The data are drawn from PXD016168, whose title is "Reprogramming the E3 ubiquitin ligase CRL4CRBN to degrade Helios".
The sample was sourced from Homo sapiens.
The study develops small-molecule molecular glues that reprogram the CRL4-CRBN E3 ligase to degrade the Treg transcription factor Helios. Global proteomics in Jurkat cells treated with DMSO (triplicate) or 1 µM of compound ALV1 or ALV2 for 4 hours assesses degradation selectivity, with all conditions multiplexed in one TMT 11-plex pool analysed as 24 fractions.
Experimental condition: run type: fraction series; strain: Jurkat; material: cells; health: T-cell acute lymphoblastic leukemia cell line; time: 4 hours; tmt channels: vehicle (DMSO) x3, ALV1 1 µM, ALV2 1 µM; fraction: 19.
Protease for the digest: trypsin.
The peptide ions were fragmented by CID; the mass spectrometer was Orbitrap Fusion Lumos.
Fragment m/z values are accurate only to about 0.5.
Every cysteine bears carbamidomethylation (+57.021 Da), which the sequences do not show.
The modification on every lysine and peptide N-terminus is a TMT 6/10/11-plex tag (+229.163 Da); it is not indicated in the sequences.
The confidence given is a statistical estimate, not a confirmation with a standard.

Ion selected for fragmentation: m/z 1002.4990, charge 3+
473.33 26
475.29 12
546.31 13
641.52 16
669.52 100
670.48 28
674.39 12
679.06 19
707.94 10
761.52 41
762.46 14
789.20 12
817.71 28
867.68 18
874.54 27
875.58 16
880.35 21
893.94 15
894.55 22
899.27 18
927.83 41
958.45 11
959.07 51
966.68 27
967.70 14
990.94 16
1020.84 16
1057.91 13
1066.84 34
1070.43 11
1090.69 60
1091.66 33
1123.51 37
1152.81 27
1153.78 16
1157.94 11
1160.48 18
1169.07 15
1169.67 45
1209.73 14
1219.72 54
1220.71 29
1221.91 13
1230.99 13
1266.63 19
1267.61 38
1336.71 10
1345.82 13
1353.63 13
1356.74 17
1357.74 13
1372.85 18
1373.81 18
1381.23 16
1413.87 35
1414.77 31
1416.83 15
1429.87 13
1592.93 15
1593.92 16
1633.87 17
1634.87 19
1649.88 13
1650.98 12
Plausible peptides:
  ATAPVPTVGEGYGYGHESELSQASAAAR (confidence 99%)
Modified residues: only the fixed ones | Chemical formula: C127[13C]4H202N35[15N]O45 | Monoisotopic mass: 3004.4729 Da | Error: +0.7 ppm | Cleavages seen: 18 of 27 | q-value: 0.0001 | Source protein: RNA-binding protein 4 (RBM4, Q9BWF3) | Protein positions: 314-341 | Organism: Homo sapiens | Precursor neutral mass: 3004.475 Da
Peak annotations: b3 473.33 | y5 475.29 | a5 641.52 | b5 669.52 | b5 isotope 670.48 | y7 674.39 | y13^2 679.06 | y8 761.52 | y8 isotope 762.46 | y15^2 789.20 | y16^2 817.71 | b7 867.68 | y9 874.54 | y9 isotope 875.58 | b16^2 893.94 | y17^2 899.27 | y18^2 927.83 | b17^2 958.45 | b8 966.68 | b8 isotope 967.70 | y20^2 1020.84 | b19^2 1066.84 | y21^2 1070.43 | y11 1090.69 | y11 isotope 1091.66 | b20^2 1123.51 | b10 1152.81 | b10 isotope 1153.78 | y23^2 1169.07 | b11 or y24-H2O^2 1209.73 | y12 1219.72 | y12 isotope 1220.71 | b22^2 1230.99 | y27^2 1353.63 | y13 1356.74 | y13 isotope 1357.74 | b12 1372.85 | b12 isotope 1373.81 | y14 1413.87 | y14 isotope 1414.77 | b13 1429.87 | b14 1592.93 | b14 isotope 1593.92 | y16 1633.87 | y16 isotope 1634.87 | b15 1649.88 | b15 isotope 1650.98